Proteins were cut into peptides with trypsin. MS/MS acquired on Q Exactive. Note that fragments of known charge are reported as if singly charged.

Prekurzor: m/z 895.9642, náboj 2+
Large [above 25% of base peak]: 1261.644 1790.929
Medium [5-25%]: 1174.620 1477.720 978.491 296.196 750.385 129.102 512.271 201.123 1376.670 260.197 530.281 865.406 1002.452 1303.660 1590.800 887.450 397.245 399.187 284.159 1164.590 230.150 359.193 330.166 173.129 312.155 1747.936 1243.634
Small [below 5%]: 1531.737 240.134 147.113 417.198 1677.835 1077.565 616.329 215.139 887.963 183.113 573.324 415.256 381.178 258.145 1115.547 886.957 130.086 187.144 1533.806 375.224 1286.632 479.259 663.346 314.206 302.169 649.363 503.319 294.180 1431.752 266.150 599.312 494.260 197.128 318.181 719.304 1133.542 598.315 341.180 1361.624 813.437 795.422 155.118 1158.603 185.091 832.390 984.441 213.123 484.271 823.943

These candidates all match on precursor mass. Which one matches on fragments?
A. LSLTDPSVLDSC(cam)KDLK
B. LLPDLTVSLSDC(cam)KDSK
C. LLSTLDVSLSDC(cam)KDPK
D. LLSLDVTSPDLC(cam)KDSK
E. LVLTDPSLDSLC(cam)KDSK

A = LSLTDPSVLDSC(cam)KDLK.

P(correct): 99%
Peak annotations: y1-H2O = 129.102, y1-NH3 = 130.086, y1 = 147.113, a2 = 173.129, b2-H2O = 183.113, internal-PS = 185.091, internal-LT-CO = 187.144, internal-LT-H2O = 197.128, b2 = 201.123, internal-LT = 215.139, y2 = 260.197, internal-PSV-H2O = 266.150, internal-PSV = 284.159, b3-H2O = 296.196, internal-SLT = 302.169, internal-LTD-H2O = 312.155, b3 = 314.206, internal-LTD = 330.166, y3 = 375.224, b4-H2O = 397.245, internal-DPSV = 399.187, b4 = 415.256, internal-SLTD = 417.198, y4 = 503.319, b5-H2O = 512.271, b5 = 530.281, y5 = 663.346, y6 = 750.385, b8-H2O = 795.422, b8 = 813.437, y7 = 865.406, precursor-H2O^2 = 886.957, precursor-NH3^2 = 887.450, y8 = 978.491, y9 = 1077.565, y10 = 1164.590, y11-H2O = 1243.634, y11 = 1261.644, y12 = 1376.670, y13 = 1477.720, b14 = 1531.737, y14 = 1590.800, y15 = 1677.835, precursor = 1790.929